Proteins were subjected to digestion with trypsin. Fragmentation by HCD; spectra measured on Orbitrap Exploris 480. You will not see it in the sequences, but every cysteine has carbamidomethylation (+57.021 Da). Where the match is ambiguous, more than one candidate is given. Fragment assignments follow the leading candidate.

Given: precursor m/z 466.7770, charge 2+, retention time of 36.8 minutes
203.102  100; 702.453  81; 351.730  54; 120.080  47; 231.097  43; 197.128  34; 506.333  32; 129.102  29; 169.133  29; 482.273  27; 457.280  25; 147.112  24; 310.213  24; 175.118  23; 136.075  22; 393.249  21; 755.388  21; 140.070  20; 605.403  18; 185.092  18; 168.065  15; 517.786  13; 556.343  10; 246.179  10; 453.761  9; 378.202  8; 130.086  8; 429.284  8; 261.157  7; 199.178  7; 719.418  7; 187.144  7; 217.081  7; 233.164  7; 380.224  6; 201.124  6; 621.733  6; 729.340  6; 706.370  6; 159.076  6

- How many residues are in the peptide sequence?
  8 residues long.

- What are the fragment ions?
  F immonium 120.080
y1-H2O 129.102
y1-NH3 130.086
y1 147.112
int PV-CO 169.133
int PV 197.128
a2 203.102
b2 231.097
int IF-CO 233.164
y2 246.179
int IF 261.157
int PVI 310.213
y6^2+ 351.730
y3 393.249
int PVIF 457.280
y4 506.333
y5 605.403
y6 702.453

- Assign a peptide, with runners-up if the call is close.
  TEPVIFVK 0.99

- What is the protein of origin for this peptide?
  MO25 (MOuse embryo scaffolding Protein) homolog (mop-25.1, Q21643), residues 34 to 41.

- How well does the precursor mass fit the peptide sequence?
  Against the calculated m/z of 466.7762, the error is +1.7 ppm.